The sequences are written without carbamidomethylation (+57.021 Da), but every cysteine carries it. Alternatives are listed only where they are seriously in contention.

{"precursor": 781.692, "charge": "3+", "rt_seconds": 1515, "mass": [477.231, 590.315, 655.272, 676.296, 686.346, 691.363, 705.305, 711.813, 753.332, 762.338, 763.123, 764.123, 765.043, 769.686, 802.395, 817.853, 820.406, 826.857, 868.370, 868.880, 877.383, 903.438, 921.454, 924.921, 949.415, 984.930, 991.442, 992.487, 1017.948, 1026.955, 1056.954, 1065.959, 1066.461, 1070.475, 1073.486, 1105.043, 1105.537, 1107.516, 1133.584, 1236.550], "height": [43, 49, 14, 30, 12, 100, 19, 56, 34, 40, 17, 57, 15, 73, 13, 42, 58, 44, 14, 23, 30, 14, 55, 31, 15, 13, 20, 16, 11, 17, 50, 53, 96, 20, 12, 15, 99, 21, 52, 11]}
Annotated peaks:
477.23  y5
590.32  y6 +I
691.36  y7 +T
820.41  y8 +E
921.45  y9 +T
992.49  y10 +A
1107.52  y11 +D
1065.96  y20(2+)
1073.49  b10
1236.55  b11 +Y
676.30  b12(2+) +D
711.81  b13(2+) +A
762.34  b14(2+) +T
826.86  b15(2+) +E
877.38  b16(2+) +T
991.44  b18(2+) +ID
1026.96  b19(2+) +A
1070.48  b20(2+) +S
802.40  y8-18
903.44  y9-18
1056.95  y20-18(2+)
753.33  b14-18(2+)
817.85  b15-18(2+)
868.37  b16-18(2+)
924.92  b17-18(2+)
1017.95  b19-18(2+)
868.88  b16-18(2+)+i
1066.46  y20(2+)+i
Rank 1: IVYAGTHTDDYDATETIDASGK [confident, 99%]
Modifications: none | Calculated monoisotopic mass: 2342.0550 Da | Explained intensity: 71% | Neutral mass: 2342.054 Da

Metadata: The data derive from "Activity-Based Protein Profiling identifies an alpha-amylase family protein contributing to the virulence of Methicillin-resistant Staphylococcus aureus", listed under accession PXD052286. organism=Staphylococcus aureus. The sample: strain: USA300 JE2; material: cells; medium: tryptic soy agar with 100 mM MgCl2; time: 24 h growth; extract: streptavidin enrichment of probe-labelled proteins. The enzyme used for digestion was trypsin. MS/MS on LTQ Orbitrap, fragmentation by CID.